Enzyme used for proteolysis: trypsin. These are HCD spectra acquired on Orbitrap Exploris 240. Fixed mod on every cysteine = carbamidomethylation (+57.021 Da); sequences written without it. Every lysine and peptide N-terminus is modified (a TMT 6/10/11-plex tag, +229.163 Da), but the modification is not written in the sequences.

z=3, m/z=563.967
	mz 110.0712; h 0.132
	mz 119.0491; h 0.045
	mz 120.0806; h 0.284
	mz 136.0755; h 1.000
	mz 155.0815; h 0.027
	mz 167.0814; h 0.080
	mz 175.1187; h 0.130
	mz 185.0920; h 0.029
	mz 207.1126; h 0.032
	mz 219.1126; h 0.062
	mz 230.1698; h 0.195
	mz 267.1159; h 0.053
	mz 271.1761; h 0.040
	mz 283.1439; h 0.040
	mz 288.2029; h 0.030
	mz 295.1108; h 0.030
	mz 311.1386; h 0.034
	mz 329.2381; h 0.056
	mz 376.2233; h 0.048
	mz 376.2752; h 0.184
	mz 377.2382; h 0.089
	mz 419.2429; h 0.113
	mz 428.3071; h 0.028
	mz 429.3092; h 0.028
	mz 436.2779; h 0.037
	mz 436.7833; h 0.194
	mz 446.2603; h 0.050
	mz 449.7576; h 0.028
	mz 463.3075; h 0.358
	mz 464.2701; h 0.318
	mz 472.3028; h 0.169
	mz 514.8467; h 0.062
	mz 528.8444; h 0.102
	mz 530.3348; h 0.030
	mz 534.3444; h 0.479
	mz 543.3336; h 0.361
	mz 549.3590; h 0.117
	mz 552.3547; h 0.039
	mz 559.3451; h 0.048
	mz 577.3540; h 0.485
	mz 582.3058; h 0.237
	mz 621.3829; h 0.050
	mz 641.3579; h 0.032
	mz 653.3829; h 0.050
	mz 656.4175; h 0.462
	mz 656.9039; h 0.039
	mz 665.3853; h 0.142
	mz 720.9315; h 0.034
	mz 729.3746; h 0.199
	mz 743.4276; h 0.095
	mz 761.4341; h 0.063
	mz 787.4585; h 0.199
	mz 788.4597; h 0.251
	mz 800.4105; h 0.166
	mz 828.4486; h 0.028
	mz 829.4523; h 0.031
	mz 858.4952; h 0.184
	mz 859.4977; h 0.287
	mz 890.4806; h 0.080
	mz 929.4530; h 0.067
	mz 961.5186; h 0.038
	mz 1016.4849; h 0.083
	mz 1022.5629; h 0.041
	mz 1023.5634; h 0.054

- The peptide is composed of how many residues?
  Residue count: 12.

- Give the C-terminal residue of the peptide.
  Arginine (R)

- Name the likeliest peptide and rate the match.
  FSLPSEAFYMIR - confident

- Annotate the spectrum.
  120.0806 imm(F)
136.0755 imm(Y)
167.0814 internal PS-H2O
175.1187 y1
185.0920 internal PS
219.1126 internal AF
230.1698 cleaved tag
267.1159 internal YM-CO
271.1761 y2-NH3
283.1439 y4-NH3(2+)
288.2029 y2
295.1108 internal YM
311.1386 internal FY
377.2382 b1
419.2429 y3
436.2779 a2
446.2603 b2-H2O
464.2701 b2
549.3590 a3
559.3451 b3-H2O
577.3540 b3
582.3058 y4
729.3746 y5
743.4276 b5-H2O
761.4341 b5
800.4105 y6
890.4806 b6
929.4530 y7
961.5186 b7
1016.4849 y8

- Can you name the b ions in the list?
  b1, b2, b3, b5, b6 and b7.